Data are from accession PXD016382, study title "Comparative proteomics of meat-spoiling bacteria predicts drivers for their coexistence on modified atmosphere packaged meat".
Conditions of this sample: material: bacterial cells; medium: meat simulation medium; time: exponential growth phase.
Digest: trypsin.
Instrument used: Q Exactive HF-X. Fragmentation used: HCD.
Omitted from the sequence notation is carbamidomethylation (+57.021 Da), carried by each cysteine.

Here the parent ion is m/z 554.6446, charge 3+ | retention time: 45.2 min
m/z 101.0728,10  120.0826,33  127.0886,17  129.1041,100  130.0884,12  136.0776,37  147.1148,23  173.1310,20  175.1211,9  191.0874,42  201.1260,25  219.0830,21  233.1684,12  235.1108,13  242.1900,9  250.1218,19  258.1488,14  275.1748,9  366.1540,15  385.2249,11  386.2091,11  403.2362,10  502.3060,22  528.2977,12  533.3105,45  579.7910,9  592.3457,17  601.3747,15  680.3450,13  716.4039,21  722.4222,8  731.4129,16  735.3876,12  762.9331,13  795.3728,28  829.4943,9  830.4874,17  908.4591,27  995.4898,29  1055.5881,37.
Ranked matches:
#1 M(ox)AFIKPELDVVQQK (confidence 99%)
Precursor mass error: +15.7 ppm; Matched intensity: 62%; Bond coverage: 11 of 13; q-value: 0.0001; From protein: Membrane protein insertase YidC (yidC, A0AAW9K1B9); Position in protein: 92-105; Order not shown by the fragments: M1-A2, P6-E7
Peaks accounted for: 101.0728 imm Q, 120.0826 imm F, 129.1041 y1-H2O, 130.0884 y1-NH3, 147.1148 y1, 191.0874 a2, 219.0830 b2, 242.1900 int. IK, 258.1488 y2-NH3, 275.1748 y2, 366.1540 b3, 385.2249 y3-H2O, 386.2091 y3-NH3, 403.2362 y3, 502.3060 y4, 528.2977 y9++, 533.3105 precursor-CH4SO+++, 592.3457 y10++, 601.3747 y5, 716.4039 y6, 722.4222 y12++, 829.4943 y7, 1055.5881 y9